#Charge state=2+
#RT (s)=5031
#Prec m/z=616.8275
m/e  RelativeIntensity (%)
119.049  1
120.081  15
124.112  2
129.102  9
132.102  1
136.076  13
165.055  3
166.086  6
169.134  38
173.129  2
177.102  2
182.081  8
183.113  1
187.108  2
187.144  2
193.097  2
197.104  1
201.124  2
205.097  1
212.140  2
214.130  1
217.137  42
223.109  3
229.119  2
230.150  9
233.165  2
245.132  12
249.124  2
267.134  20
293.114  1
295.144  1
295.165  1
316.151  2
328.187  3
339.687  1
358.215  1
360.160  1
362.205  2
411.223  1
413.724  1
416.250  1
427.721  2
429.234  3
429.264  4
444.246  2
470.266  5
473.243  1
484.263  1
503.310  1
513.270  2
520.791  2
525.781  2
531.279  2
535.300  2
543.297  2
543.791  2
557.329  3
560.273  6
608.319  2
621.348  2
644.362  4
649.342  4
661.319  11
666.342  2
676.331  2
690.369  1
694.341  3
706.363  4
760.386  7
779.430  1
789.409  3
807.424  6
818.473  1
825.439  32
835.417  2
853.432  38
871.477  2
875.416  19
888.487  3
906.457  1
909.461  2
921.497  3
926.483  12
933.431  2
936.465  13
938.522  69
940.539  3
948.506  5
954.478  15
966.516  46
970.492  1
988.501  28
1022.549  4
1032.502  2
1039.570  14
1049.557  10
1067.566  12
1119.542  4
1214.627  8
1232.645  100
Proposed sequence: GRSKGYGFITF, probability 0.99
Modifications: none
Molecular formula: C58H85N15O15
Calculated mass: 1231.6350 Da
Error: +4.5 ppm
Matched intensity: 52%
Cleavages seen: 6 of 10
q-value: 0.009
Observed mass: 1231.640 Da
Annotation: 1232.65 parent; 938.52 a9; 966.52 b9; 853.43 b8; 825.44 a8; 267.13 y2; 120.08 imm. F; 1039.57 a10; 136.08 imm. Y; 1067.57 b10; 1049.56 b10-H2O; 166.09 y1; 948.51 b9-H2O; 649.34 b6; 706.36 b7; 621.35 a6; 249.12 y2-H2O; 835.42 b8-H2O; 362.21 y3-H2O; 197.10 b2-NH3; 214.13 b2

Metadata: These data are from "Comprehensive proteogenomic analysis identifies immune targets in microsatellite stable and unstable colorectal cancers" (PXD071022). The sample was obtained from Homo sapiens. Recorded for this sample: material: primary tumor tissue (colon); clinical group: colorectal adenocarcinoma; extract: HLA class I peptides (W6/32 immunoprecipitation). Enzyme field: none; sample not digested. Spectra were acquired on Orbitrap Ascend.